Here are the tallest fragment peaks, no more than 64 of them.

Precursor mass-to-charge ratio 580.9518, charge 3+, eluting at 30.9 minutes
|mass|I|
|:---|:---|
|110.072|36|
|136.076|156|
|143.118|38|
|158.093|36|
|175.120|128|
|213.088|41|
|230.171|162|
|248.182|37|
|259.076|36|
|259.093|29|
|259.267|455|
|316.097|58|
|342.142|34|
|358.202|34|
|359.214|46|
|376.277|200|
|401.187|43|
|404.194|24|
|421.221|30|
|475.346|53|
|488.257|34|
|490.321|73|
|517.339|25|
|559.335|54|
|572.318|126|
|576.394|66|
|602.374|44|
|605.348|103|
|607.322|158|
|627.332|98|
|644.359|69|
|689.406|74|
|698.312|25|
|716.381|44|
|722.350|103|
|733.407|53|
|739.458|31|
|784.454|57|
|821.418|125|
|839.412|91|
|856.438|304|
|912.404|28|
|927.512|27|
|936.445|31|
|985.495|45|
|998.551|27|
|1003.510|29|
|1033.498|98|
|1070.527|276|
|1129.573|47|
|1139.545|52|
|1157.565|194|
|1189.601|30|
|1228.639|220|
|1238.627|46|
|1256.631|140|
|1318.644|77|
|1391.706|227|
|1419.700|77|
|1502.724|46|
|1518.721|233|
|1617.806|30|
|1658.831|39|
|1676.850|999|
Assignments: 136.076 immonium Y, 158.093 y1-NH3, 175.120 y1, 230.171 tag ion, 359.214 b1, 421.221 y3-CH4SO, 488.257 b2, 607.322 y5-CH4SO, 627.332 b3-NH3, 644.359 b3, 722.350 y6-CH4SO, 821.418 y7-CH4SO, 839.412 b5-NH3, 856.438 b5, 936.445 y8-CH4SO, 1033.498 y9-CH4SO, 1070.527 b7, 1129.573 a8, 1157.565 b8, 1189.601 y10-CH4SO, 1228.639 a9, 1238.627 b9-H2O, 1256.631 b9, 1318.644 y11-CH4SO, 1391.706 a10, 1419.700 b10
Proposed sequence: [TMT6plex]-EERPDVDSVYM[Oxidation]R (confident, 99%)
Modified residues: a TMT 6/10/11-plex tag on the N-terminus and oxidation on M11; Chemical formula: C70[13C]4H118N19[15N]O26S; Error: -0.9 ppm; Protein match: Uncharacterized protein YyaL (yyaL, P37512); Order not shown by the fragments: P4-D5, V6-D7

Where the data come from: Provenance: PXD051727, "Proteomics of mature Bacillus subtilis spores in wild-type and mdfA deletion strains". This sample is of Bacillus subtilis PY79 origin. Conditions of this sample: strain: PY79; material: mature spores; extract: high pH reversed-phase peptide fraction; fraction: 1. The digesting enzyme was trypsin. MS/MS acquired on Orbitrap Fusion.